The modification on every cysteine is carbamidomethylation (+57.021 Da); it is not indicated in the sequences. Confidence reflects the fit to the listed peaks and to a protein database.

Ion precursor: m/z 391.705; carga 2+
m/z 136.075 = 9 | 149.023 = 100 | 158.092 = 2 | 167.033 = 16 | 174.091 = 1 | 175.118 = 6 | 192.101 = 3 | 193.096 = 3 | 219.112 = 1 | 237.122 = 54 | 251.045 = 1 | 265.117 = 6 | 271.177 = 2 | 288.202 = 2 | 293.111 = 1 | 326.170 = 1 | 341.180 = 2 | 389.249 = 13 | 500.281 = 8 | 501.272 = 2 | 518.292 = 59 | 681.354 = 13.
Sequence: TYETIR, 95%
Modified residues: none
Molecular formula: C34H55N9O12
Monoisotopic mass: 781.3970 Da
Precursor neutral mass: 781.395 Da
Residues whose order the peaks leave open: none
Assigned peaks: 136.08 is imm Y | 158.09 is y1-NH3 | 175.12 is y1 | 237.12 is a2 | 265.12 is b2 | 271.18 is y2-NH3 | 288.20 is y2 | 293.11 is internal YE | 341.18 is y5²⁺ | 389.25 is y3 | 500.28 is y4-H2O | 518.29 is y4 | 681.35 is y5

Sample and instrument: Biological source: Homo sapiens. The peptides come from proteins digested with trypsin. Frag. method: HCD.